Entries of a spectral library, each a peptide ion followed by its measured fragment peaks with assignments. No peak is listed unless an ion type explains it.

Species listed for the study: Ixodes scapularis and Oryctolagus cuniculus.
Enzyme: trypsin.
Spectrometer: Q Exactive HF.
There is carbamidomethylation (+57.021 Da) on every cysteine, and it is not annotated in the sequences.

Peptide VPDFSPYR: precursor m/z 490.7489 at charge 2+
70.066 = 100 [P immonium]
72.082 = 87 [V immonium]
120.082 = 59 [F immonium]
136.077 = 32 [Y immonium]
169.135 = 13 [a2+]
175.120 = 14 [y1+]
197.130 = 11 [b2+]
435.237 = 12 [y3+]
441.214 = 54 [y7++]
522.272 = 16 [y4+]
669.340 = 30 [y5+]
784.367 = 22 [y6+]
Confidence: confident, 99%

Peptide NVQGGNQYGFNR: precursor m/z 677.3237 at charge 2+
101.072 = 17 [Q immonium]
136.077 = 4 [Y immonium]
175.120 = 12 [y1+]
186.089 = 4 [internal QG]
186.125 = 100 [a2+]
214.120 = 26 [b2+]
228.136 = 6 [internal VQ]
289.164 = 11 [y2+]
324.169 = 3 [b3-H2O+]
325.154 = 4 [b3-NH3+]
342.180 = 9 [b3+]
357.156 = 3 [internal QGGN]
436.235 = 7 [y3+]
476.230 = 4 [y4-NH3+]
493.257 = 41 [y4+]
553.247 = 6 [b6-NH3+]
656.319 = 29 [y5+]
767.354 = 5 [y6-NH3+]
784.379 = 9 [y6+]
898.425 = 4 [y7+]
955.444 = 12 [y8+]
995.439 = 5 [y9-NH3+]
1012.470 = 34 [y9+]
1123.503 = 8 [y10-NH3+]
1140.530 = 14 [y10+]
Confidence: confident, 99%

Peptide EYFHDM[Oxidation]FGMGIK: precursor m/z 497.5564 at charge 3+
104.053 = 5 [M immonium]
110.072 = 14 [H immonium]
120.082 = 100 [F immonium]
129.103 = 23 [y1-H2O+]
130.087 = 22 [y1-NH3+]
136.077 = 33 [Y immonium]
147.114 = 33 [y1+]
260.199 = 11 [y2+]
265.120 = 5 [a2+]
317.220 = 14 [y3+]
448.262 = 8 [y4+]
494.244 = 9 [y9-CH4SO++]
505.284 = 17 [y5+]
526.243 = 5 [y9++]
652.353 = 7 [y6+]
674.260 = 32 [b5-H2O+]
821.299 = 10 [b6-H2O+]
850.422 = 6 [y8-CH4SO+]
Confidence: confident, 99%

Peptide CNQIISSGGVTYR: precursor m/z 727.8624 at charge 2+
101.072 = 19 [Q immonium]
133.044 = 18 [a1+]
136.077 = 15 [Y immonium]
158.093 = 12 [y1-NH3+]
175.120 = 31 [y1+]
257.072 = 8 [b2-H2O+]
258.055 = 18 [b2-NH3+]
275.082 = 61 [b2+]
386.115 = 33 [b3-NH3+]
403.142 = 100 [b3+]
439.233 = 15 [y3+]
499.203 = 15 [b4-NH3+]
516.228 = 33 [b4+]
652.349 = 20 [y6+]
719.345 = 10 [precursor-NH3++]
739.375 = 34 [y7+]
826.413 = 97 [y8+]
939.497 = 97 [y9+]
1052.586 = 32 [y10+]
Confidence: confident, 99%